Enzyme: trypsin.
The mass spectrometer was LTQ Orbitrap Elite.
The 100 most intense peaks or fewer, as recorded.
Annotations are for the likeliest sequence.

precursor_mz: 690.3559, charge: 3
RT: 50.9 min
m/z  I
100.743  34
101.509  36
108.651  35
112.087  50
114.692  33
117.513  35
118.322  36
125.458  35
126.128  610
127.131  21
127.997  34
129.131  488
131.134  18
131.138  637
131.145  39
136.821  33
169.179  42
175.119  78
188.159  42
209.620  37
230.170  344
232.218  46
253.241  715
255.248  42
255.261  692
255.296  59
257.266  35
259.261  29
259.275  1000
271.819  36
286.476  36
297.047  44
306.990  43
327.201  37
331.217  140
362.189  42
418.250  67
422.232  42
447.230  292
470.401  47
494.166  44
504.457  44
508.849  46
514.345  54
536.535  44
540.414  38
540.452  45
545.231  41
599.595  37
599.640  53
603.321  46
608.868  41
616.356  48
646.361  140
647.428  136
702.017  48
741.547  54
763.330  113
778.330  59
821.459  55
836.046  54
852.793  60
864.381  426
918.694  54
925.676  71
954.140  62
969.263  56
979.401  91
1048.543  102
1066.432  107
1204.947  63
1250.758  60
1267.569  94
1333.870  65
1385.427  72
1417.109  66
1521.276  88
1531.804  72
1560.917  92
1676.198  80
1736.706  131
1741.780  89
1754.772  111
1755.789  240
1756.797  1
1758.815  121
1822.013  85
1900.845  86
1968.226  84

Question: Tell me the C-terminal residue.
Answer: It is arginine (R).

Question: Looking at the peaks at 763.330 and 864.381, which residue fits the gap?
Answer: The distance between the peaks is 101.051, which fits the residue mass of threonine (T), 101.048.

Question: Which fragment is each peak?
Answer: y1 (175.119) | y4 (447.230) | y7 (763.330) | y8 (864.381) | y9 (979.401) | y10 (1066.432) | b1 (331.217) | b2 (418.250) | b4 (646.361) | y5-NH3 (545.231) | imm R-NH3 (112.087) | tag ion (230.170) | tag reporter (126.128) | tag reporter (127.131) | tag reporter (129.131) | tag reporter (131.134) | tag reporter (131.138) | tag reporter (131.145)

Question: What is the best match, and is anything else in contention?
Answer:
  [TMT6plex]-TSIDK[TMT6plex]SDTSNDANSR (99%)

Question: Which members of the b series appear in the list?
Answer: b1, b2 and b4.

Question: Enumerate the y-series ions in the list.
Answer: y1, y4, y7, y8, y9 and y10.